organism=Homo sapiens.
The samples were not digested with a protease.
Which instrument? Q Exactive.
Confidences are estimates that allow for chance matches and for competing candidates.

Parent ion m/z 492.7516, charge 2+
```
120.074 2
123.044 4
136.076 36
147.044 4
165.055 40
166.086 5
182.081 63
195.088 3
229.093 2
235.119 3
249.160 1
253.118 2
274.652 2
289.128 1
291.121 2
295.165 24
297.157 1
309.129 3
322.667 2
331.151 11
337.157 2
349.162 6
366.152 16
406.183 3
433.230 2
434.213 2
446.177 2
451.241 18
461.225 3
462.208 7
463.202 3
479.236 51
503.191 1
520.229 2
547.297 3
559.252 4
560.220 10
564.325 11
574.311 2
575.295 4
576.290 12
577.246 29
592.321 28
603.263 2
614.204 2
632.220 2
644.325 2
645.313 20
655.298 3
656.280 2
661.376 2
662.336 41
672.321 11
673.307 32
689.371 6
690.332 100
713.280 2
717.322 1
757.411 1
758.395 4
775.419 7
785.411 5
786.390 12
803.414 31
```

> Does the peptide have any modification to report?
The answer is no.

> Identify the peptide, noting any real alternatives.
NPHGNGLLY
How sure: 99%

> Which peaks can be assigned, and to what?
immonium Y 136.076; y1 182.081; internal HG 195.088; internal GNG 229.093; internal PH 235.119; b6++ 289.128; y2 295.165; internal HGN 309.129; b3-H2O 331.151; b7-NH3++ 337.157; b3 349.162; internal HGNG 366.152; b4 406.183; internal PHGNG 463.202; b5 520.229; b6-NH3 560.220; internal PHGNGL 576.290; b6 577.246; a7 662.336; b7-H2O 672.321; b7-NH3 673.307; b7 690.332; a8 775.419; b8-H2O 785.411; b8-NH3 786.390; b8 803.414

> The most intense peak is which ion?
m/z 690.332 is b7: the first 7 residues (NPHGNGL), charge 1+.

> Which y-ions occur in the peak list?
y1 and y2.

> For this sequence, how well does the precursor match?
The error is +6.3 ppm, given a calculated m/z of 492.7485.